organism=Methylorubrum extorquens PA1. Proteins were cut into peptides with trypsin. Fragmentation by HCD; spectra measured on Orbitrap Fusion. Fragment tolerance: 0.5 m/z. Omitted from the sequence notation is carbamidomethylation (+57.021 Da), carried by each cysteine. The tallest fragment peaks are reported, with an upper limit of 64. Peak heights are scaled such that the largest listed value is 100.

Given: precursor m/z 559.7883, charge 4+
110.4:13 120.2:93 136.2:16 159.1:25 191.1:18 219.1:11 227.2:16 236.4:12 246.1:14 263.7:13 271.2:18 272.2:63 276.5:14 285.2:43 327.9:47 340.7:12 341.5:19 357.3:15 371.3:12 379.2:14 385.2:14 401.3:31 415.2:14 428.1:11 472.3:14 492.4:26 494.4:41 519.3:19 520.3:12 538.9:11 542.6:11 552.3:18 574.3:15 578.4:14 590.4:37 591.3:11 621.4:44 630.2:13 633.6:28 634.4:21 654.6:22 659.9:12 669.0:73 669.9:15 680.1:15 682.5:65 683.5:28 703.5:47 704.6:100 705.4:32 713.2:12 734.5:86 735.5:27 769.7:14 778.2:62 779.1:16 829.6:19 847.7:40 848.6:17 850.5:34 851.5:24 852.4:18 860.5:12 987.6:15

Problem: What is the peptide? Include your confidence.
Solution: VDRTPLFAAYDHFLASWAR, almost certain, 99%

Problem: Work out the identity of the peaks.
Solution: 704.6 (y12²⁺), 120.2 (immonium F), 669.0 (y11²⁺), 682.5 (b6), 778.2 (y13²⁺), 703.5 (y6), 285.2 (b5²⁺), 494.4 (y8²⁺), 590.4 (y5), 850.5 (y7), 633.6 (y10²⁺), 683.5 (b6+i), 159.1 (immonium W), 519.3 (y4), 829.6 (b7), 136.2 (immonium Y), 987.6 (y8), 246.1 (y2), 472.3 (b4), 415.2 (b7²⁺ or y3-NH3), 371.3 (b3), 591.3 (y5+i)